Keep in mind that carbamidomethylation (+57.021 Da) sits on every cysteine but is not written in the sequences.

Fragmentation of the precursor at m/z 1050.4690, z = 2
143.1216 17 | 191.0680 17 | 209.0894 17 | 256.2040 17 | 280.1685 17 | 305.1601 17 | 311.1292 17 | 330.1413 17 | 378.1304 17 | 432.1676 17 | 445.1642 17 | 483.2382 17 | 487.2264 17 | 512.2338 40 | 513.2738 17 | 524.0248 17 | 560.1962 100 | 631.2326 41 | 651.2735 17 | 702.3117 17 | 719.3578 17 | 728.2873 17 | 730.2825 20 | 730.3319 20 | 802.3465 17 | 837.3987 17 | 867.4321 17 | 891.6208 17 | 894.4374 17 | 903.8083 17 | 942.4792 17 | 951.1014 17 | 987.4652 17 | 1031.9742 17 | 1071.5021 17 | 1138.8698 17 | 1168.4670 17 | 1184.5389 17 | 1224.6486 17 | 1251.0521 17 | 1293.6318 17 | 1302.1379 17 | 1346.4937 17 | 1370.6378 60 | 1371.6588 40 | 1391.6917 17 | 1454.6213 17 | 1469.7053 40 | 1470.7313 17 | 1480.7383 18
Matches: {"[Gln->pyro-Glu]-QAFDDAVADLETLSEDSYK": "90%"}
Mods: cyclisation to pyroglutamate on the N-terminus
Share of listed intensity explained: 33%
Observed mass: 2098.923 Da
Residues whose order the peaks leave open: Q1-F3, A8-L10, E11-E15, D16-K19
Fragment ions:
330.14,b3
378.13,int FDD
445.16,b4
512.23,y4
560.20,b5
631.23,b6
1071.50,y9
1370.64,y12
1469.71,y13

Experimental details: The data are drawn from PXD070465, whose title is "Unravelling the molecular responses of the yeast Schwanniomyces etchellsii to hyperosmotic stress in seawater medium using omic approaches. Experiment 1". Recorded for this sample: organism: Schwanniomyces etchellsii; strain: CECT 11406; material: yeast cells. Peptides were generated by digestion with trypsin. The instrument was TripleTOF 6600+.